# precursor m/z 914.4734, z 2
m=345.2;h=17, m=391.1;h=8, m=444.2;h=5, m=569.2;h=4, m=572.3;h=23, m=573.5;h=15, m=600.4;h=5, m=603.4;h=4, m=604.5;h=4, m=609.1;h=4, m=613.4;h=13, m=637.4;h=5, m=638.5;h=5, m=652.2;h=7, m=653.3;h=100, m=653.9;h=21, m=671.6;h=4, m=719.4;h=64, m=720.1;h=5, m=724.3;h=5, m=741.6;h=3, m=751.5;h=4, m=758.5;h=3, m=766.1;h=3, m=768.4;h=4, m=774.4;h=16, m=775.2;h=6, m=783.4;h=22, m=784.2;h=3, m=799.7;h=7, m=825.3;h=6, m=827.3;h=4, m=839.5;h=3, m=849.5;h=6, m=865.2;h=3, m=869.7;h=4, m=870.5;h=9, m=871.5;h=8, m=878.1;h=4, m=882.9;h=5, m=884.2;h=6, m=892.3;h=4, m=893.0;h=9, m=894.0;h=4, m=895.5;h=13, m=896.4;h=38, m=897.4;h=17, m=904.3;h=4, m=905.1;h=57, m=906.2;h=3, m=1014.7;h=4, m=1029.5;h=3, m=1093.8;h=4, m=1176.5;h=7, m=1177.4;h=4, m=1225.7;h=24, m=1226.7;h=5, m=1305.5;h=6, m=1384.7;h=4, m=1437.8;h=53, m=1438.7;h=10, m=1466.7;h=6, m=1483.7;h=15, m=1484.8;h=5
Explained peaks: 719.4 y13^2+ | 905.1 parent-H2O^2+ | 1437.8 y13 | 1225.7 y11 | 572.3 y5 | 783.4 y14^2+ | 345.2 y3 | 774.4 y14-H2O^2+ | 1483.7 b13 | 613.4 y11^2+ | 1438.7 y13 isotope | 391.1 b3 | 1466.7 b13-NH3 | 1226.7 y11 isotope | 444.2 y4 | 1484.8 b13 isotope | 1384.7 b12 | 1014.7 y9 | 1029.5 b9
Peptide call: VYQPDPNNTNLQVPTK
Reliability: 99%
Runners-up: none found
Modifications: none
Explained intensity: 47%
Backbone bonds with an ion: 8 of 15
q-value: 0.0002

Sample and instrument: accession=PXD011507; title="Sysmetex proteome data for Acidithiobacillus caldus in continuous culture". Sample: Acidithiobacillus caldus. Sample details: strain: DSM 8584; genome: GCF_000175575.2; setting: axenic continuous culture, 38 °C; medium: Mackintosh basal salt medium with 5 mM potassium tetrathionate, pH 2.0. Protein cleavage by trypsin. Note that the data were acquired on LTQ Orbitrap Elite with CID fragmentation. Fragments were measured at unit resolution, so match them within 0.5 m/z.